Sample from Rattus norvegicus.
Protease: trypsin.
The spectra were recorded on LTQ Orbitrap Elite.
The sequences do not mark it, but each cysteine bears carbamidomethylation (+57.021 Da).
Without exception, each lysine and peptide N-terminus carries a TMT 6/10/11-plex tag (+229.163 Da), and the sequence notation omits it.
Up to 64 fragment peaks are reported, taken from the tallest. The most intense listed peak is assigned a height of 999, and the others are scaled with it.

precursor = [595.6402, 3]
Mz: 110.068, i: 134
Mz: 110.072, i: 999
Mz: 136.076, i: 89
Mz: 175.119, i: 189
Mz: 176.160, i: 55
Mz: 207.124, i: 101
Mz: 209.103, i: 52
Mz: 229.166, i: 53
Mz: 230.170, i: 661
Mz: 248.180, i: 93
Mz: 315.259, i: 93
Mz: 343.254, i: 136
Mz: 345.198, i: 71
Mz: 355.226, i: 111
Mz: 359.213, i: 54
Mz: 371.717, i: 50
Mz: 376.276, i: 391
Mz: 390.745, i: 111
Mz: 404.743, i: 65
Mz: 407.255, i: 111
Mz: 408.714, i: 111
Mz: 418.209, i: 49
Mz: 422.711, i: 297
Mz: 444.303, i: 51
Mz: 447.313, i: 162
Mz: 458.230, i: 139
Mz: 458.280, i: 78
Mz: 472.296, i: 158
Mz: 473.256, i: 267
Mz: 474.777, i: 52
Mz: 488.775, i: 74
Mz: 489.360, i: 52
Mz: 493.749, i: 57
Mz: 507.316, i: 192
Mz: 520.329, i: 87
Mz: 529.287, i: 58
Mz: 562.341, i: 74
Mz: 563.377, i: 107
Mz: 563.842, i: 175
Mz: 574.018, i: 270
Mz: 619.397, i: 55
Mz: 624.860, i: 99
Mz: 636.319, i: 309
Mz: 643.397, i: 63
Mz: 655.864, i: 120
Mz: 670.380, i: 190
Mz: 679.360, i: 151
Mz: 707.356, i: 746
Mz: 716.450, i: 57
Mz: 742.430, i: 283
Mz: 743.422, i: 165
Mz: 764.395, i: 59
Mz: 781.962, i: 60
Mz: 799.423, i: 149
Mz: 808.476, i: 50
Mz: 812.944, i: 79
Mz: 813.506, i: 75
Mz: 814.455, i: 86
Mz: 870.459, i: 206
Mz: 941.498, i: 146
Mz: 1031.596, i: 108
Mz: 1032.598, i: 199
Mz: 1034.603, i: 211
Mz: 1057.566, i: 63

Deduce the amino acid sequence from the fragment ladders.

A neutral mass of 1783.899 Da follows from the precursor at m/z 595.6402 with charge 3+.

Take water plus a proton (19.018) as the start and read the y series from the C-terminus:
y1 376.276: +357.258 = K(+229.16)
y2 507.316: +131.040 = M
y3 670.380: +163.064 = Y
y4 799.423: +129.043 = E
y5 870.459: +71.036 = A
y6 941.498: +71.039 = A
How far from the last y ion to MH+? 843.41 = a stretch that the mass alone does not identify

b ladder, starting at 1.007 for a proton, read from the N-terminus:
b? 473.256: +472.249 = possibly D + Q, or E + N, or G + W, after taking off the terminal +229.16
b? 636.319: +163.063 = Y
b? 707.356: +71.037 = A

The complement of y 941.498 lies 137.06 from b 707.356: H

Putting the steps together: <gap 472.249>YAHAAEYMK. This is not a full sequence.

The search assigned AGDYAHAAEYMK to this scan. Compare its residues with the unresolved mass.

[TMT6plex]-AGD weighs 472.248, for the gap of 472.249.
Total: 1783.897 Da calculated, 1783.899 Da from the precursor.

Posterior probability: 99%
Fragment matches:
ion	m/z
immonium H	110.07
b5	707.36
tag ion	230.17
y1	376.28
b4	636.32
b6++	422.71
b3	473.26
y5	870.46
y2	507.32
y3	670.38
a5	679.36
y4	799.42
y6	941.50
b7++	458.23
immonium Y	136.08
b8++	493.75
internal AH	209.10